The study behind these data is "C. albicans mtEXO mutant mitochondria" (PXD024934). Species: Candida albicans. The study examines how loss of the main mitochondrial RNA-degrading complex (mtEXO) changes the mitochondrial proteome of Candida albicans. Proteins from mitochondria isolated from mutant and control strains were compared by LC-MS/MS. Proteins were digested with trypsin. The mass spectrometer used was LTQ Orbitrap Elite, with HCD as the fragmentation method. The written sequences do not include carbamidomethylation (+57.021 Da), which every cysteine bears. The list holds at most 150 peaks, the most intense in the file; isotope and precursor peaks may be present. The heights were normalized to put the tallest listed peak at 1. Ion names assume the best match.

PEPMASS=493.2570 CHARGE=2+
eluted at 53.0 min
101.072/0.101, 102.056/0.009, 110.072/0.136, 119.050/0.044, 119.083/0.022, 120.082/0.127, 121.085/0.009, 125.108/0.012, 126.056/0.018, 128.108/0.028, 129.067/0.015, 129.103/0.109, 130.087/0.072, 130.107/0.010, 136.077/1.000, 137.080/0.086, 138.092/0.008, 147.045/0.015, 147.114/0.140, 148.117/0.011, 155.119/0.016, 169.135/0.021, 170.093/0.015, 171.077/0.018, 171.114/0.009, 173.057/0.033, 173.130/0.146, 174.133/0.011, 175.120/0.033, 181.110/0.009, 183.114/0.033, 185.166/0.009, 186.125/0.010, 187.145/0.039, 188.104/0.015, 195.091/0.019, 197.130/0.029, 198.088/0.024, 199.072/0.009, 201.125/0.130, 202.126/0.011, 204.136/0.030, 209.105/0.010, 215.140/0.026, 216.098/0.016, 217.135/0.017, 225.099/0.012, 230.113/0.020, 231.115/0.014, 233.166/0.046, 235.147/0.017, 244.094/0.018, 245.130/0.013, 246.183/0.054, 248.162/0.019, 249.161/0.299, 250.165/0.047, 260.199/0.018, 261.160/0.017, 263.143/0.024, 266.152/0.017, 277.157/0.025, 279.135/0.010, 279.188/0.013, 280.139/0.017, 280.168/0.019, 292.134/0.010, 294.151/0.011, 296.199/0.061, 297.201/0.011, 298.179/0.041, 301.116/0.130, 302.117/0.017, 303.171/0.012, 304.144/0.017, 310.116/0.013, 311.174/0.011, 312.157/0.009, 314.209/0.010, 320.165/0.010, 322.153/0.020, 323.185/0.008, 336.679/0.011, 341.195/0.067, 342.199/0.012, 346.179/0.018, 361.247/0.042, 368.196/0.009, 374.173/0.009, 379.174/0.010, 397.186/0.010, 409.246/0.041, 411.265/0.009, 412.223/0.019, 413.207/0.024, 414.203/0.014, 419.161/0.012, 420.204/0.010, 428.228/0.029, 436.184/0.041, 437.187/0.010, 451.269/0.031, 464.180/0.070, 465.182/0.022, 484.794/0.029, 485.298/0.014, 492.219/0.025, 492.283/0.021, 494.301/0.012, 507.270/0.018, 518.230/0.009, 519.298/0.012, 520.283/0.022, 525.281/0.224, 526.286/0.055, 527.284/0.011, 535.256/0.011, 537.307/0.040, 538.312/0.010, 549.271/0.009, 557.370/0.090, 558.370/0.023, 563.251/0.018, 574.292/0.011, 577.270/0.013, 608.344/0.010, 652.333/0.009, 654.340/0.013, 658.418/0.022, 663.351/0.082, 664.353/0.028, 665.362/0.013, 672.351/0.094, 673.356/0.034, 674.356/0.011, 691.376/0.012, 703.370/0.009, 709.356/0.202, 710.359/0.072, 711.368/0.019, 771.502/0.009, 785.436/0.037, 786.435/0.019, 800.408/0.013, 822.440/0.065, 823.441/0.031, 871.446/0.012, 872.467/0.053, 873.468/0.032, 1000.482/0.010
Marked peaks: 147.114 (y1), 246.183 (y2), 409.246 (y3), 537.307 (y4), 652.333 (y5), 709.356 (y6), 822.440 (y7), 277.157 (b2), 577.270 (b5), 129.103 (y1-18), 130.087 (y1-17), 519.298 (y4-18), 520.283 (y4-17), 346.179 (y6-18^2+), 249.161 (a2), 549.271 (a5), 301.116 (internal GDQ), 414.203 (internal LGDQ), 464.180 (internal GDQY), 101.072 (immonium Q), 136.077 (immonium Y), 130.107 (y1-18 13C), 137.080 (immonium Y 13C), 148.117 (y1 13C), 250.165 (a2 13C), 302.117 (internal GDQ 13C), 465.182 (internal GDQY 13C), 538.312 (y4 13C), 710.359 (y6 13C), 711.368 (y6 13C2), 823.441 (y7 13C)
Sequences that fit: {"YLGDQYVK": "99%"}
Modified residues: none
Share of listed intensity explained: 47%
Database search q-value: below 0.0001
Precursor neutral mass: 984.499 Da
Likely also present: LSLFPSHGK/2 at m/z 493.28, with 201.125 (b2), 204.136 (y2), 314.209 (b3), 341.195 (y3), 428.228 (y4), 525.281 (y5), 672.351 (y6), 785.436 (y7), 872.467 (y8)